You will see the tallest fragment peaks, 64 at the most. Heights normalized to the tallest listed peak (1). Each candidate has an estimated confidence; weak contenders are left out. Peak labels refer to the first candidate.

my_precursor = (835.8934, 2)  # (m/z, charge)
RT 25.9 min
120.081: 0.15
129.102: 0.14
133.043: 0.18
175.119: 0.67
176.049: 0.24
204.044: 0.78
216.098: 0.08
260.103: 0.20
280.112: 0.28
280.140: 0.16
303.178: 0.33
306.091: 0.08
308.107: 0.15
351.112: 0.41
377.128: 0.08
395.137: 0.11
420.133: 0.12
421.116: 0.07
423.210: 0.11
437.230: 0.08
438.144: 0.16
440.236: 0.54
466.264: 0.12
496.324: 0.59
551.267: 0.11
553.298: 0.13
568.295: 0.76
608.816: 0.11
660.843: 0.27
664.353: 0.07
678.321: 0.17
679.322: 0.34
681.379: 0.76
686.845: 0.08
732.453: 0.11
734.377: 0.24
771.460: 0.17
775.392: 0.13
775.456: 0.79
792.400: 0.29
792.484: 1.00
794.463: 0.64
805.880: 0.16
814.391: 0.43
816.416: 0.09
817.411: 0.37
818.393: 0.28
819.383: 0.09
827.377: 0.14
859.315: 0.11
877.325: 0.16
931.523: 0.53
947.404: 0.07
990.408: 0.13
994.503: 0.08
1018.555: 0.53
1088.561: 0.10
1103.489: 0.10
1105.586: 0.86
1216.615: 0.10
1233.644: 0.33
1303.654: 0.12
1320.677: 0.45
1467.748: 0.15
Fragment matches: 120.081 [F immonium], 133.043 [C(cam) immonium], 175.119 [y1], 176.049 [a1], 204.044 [b1], 216.098 [internal-SQ], 303.178 [y2], 351.112 [b2], 420.133 [b3-H2O], 423.210 [y3-NH3], 438.144 [b3], 440.236 [y3], 466.264 [y7^2], 551.267 [y4-NH3], 553.298 [y9^2], 568.295 [y4], 608.816 [y10-NH3^2], 660.843 [y11^2], 664.353 [y5-NH3], 681.379 [y5], 734.377 [y12^2], 794.463 [y6], 827.377 [parent-NH3^2], 859.315 [b7-H2O], 877.325 [b7], 931.523 [y7], 990.408 [b8], 1018.555 [y8], 1088.561 [y9-NH3], 1103.489 [b9], 1105.586 [y9], 1216.615 [y10-NH3], 1233.644 [y10], 1303.654 [y11-NH3], 1320.677 [y11], 1467.748 [y12]
Leading candidate: (+43.01)-C(+57.02)FSQSSHLIQHQR - near certain
Modifications: carbamylation on the N-terminus and carbamidomethylation on C1
Molecular formula: C69H107N25O22S
Mass error: -1.2 ppm
Explained intensity: 62%
Cleavages seen: 12 of 12
Protein match: Zinc finger protein 22 (ZNF22, P17026)
Residues: 147-159

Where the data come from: Species: Homo sapiens. Recorded for this sample: clinical group: histologically normal; time: adult; material: natural killer cells; extract: basic reversed-phase peptide fractionation; method: basic reversed-phase fractionation, LTQ Orbitrap Elite; fraction: 12. Enzymatic digestion was performed using trypsin. The experiment used HCD for fragmentation.